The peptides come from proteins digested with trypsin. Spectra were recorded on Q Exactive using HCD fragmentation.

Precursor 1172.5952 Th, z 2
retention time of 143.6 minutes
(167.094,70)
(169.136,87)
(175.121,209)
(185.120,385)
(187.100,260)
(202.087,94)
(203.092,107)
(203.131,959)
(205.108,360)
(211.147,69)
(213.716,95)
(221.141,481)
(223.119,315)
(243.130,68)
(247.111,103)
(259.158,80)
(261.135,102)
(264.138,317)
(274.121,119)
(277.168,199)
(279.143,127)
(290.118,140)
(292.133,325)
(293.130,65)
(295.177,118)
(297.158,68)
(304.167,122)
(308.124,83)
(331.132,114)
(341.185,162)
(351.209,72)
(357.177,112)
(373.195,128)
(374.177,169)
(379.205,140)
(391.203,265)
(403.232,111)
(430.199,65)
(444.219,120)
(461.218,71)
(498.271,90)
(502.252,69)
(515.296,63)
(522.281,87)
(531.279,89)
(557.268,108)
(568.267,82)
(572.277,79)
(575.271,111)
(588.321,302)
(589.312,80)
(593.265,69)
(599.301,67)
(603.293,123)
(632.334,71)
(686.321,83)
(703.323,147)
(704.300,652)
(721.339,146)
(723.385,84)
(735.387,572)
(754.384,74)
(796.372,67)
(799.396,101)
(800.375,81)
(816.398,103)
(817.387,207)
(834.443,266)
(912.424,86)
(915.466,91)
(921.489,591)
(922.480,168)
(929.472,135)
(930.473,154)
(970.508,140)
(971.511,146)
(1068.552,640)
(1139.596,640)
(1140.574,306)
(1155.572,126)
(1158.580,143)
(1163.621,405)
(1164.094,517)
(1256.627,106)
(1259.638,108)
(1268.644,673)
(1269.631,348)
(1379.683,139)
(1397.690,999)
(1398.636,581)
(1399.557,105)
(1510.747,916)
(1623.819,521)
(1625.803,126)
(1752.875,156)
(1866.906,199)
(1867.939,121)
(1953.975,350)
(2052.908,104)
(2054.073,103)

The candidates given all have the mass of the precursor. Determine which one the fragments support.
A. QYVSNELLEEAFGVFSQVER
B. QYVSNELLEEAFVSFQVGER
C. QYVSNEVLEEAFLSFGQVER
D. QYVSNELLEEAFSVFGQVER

D = QYVSNELLEEAFSVFGQVER.

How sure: 99%
Peak identities: [(175.12, "y1"), (264.14, "a2"), (274.12, "b2-H2O"), (292.13, "b2"), (304.17, "y2"), (373.20, "b3-H2O"), (374.18, "b3-NH3"), (391.20, "b3"), (403.23, "y3"), (430.20, "internal-VSNE"), (531.28, "y4"), (588.32, "y5"), (703.32, "b6-H2O"), (704.30, "b6-NH3"), (735.39, "y6"), (816.40, "b7-H2O"), (817.39, "b7-NH3"), (834.44, "y7"), (921.49, "y8"), (929.47, "b8-H2O"), (930.47, "b8-NH3"), (1068.55, "y9"), (1139.60, "y10"), (1164.09, "parent-NH3^2"), (1268.64, "y11"), (1379.68, "y12-H2O"), (1397.69, "y12"), (1510.75, "y13"), (1623.82, "y14"), (1752.88, "y15"), (1866.91, "y16"), (1953.98, "y17")]